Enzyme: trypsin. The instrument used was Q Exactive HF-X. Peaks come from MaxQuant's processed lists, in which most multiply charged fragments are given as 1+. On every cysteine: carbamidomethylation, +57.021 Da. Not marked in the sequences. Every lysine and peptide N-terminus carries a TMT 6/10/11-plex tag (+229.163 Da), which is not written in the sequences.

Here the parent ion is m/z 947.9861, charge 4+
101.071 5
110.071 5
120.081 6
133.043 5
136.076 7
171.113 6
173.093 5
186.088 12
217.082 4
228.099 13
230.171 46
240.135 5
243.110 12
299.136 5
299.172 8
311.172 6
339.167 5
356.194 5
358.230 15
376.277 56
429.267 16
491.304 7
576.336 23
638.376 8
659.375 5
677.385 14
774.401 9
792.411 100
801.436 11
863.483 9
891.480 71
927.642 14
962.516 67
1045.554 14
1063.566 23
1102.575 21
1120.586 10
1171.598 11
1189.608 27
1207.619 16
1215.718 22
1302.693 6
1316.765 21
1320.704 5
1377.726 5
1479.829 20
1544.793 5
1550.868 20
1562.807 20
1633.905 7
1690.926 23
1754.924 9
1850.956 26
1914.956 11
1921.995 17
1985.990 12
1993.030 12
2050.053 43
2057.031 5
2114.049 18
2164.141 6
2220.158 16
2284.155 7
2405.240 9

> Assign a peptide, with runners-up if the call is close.
QAFTDVATGSLGQGLGAACGM[+15.9949]AYTGKYFDK
Posterior probability: 0.99

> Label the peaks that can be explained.
101.071 = immonium Q, 120.081 = immonium F, 133.043 = immonium C(cam), 136.076 = immonium Y, 171.113 = VA internal, 173.093 = AT internal, 186.088 = GQ internal, 217.082 = TD internal, 230.171 = tag ion, 243.110 = GQG internal, 299.172 = LGQ internal, 356.194 = LGQG internal, 358.230 = b1, 376.277 = y1, 429.267 = b2, 491.304 = y2, 576.336 = b3, 638.376 = y3, 659.375 = b4-H2O, 677.385 = b4, 774.401 = b5-H2O, 792.411 = b5, 801.436 = y4, 863.483 = a6, 891.480 = b6, 962.516 = b7, 1045.554 = b8-H2O, 1063.566 = b8, 1102.575 = b9-H2O, 1120.586 = b9, 1189.608 = b10-H2O, 1207.619 = b10, 1215.718 = y6, 1302.693 = b11-H2O, 1316.765 = y7, 1320.704 = b11, 1377.726 = b12, 1479.829 = y8, 1544.793 = b14-H2O, 1550.868 = y9, 1562.807 = b14, 1633.905 = y10-CH4SO, 1690.926 = y11-CH4SO, 1754.924 = y11, 1850.956 = y12-CH4SO, 1914.956 = y12, 1921.995 = y13-CH4SO, 1985.990 = y13, 1993.030 = y14-CH4SO, 2050.053 = y15-CH4SO, 2057.031 = y14, 2114.049 = y15, 2220.158 = y17-CH4SO, 2284.155 = y17, 2405.240 = y19-CH4SO

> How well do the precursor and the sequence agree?
Error -0.1 ppm vs. calculated m/z 947.9862.